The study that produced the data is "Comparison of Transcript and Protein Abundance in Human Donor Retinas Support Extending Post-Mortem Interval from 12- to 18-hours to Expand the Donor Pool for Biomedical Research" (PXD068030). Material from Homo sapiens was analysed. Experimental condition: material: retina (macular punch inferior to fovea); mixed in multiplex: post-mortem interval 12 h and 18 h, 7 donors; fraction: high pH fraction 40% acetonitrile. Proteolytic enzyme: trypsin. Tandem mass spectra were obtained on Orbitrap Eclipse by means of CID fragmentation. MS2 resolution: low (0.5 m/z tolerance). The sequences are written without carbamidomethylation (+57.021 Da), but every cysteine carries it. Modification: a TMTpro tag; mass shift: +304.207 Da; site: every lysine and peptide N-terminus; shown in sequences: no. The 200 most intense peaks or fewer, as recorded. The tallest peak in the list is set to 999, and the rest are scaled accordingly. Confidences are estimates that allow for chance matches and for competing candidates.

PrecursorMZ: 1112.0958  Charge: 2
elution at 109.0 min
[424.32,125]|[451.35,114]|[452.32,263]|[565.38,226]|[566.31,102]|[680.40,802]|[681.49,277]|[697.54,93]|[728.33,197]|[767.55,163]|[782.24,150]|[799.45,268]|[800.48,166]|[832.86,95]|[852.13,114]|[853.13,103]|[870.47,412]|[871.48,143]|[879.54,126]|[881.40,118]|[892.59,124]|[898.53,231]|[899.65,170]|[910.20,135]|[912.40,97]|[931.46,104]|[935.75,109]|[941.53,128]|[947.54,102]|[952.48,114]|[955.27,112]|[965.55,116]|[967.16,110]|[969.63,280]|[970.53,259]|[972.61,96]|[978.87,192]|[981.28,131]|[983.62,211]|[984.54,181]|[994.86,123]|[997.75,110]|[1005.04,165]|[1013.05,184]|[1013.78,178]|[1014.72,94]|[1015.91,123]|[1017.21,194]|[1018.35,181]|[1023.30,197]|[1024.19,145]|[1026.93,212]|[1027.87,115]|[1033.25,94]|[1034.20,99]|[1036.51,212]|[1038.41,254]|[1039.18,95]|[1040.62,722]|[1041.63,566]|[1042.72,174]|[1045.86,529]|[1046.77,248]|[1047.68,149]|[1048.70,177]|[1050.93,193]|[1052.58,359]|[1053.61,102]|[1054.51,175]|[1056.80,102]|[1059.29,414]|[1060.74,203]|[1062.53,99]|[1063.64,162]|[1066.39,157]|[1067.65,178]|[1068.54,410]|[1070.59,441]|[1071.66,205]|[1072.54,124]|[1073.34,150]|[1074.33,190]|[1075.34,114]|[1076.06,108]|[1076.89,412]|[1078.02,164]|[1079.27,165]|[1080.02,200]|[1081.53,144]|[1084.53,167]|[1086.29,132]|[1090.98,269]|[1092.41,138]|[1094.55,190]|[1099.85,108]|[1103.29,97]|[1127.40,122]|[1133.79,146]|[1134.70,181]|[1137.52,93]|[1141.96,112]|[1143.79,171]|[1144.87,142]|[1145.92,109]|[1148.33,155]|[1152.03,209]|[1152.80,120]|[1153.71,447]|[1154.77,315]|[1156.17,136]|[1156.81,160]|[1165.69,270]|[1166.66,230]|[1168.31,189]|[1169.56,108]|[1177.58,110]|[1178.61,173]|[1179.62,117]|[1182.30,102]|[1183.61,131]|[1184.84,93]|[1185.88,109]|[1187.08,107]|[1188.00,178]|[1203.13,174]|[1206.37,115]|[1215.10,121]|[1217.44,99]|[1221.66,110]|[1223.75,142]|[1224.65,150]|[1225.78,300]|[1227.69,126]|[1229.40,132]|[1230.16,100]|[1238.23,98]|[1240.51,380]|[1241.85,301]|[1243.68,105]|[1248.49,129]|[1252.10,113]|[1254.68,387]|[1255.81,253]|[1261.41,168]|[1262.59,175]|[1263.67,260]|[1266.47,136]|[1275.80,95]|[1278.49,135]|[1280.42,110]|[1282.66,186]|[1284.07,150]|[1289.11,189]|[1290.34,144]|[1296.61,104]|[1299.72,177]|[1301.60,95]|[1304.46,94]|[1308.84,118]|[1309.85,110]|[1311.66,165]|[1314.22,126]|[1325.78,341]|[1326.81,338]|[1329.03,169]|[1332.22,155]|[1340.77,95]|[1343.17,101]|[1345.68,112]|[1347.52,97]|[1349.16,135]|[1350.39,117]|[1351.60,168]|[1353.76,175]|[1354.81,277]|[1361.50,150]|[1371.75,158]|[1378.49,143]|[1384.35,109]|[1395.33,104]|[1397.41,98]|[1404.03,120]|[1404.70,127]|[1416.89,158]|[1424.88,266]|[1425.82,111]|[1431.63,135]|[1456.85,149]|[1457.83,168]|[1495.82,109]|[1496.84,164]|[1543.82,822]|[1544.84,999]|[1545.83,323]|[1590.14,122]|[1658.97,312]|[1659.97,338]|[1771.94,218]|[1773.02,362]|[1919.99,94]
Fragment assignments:
mz,ion
424.32,a1
452.32,b1
565.38,y5 or b2
680.40,b3
681.49,b3 13C
728.33,y6
767.55,b4
799.45,y7
800.48,y7 13C
870.47,y8
871.48,y8 13C
898.53,b5
899.65,b5 13C
941.53,a6
969.63,b6
983.62,y9
1040.62,y10
1041.63,y10 13C
1052.58,b7-H2O
1053.61,b7-H2O 13C
1070.59,b7
1071.66,b7 13C
1103.29,precursor-H2O^2+
1153.71,y11
1154.77,y11 13C
1165.69,b8-H2O
1166.66,b8-H2O 13C
1183.61,b8
1254.68,y12
1255.81,y12 13C
1325.78,y13
1326.81,y13 13C
1353.76,b10
1424.88,b11
1425.82,b11 13C
1456.85,y14
1457.83,y14 13C
1495.82,b12
1543.82,y15
1658.97,b13 or y16
1771.94,y17
Proposed sequence: FLDSMATLGLAAYGYGIR (high, 99%)
Formula: C96[13C]7H160N22[15N]2O28S
Explained intensity: 31%
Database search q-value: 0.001
Observed mass: 2222.177 Da
Termini: one end was not made by the enzyme
Residues whose order the peaks leave open: L2-D3, Y13-R18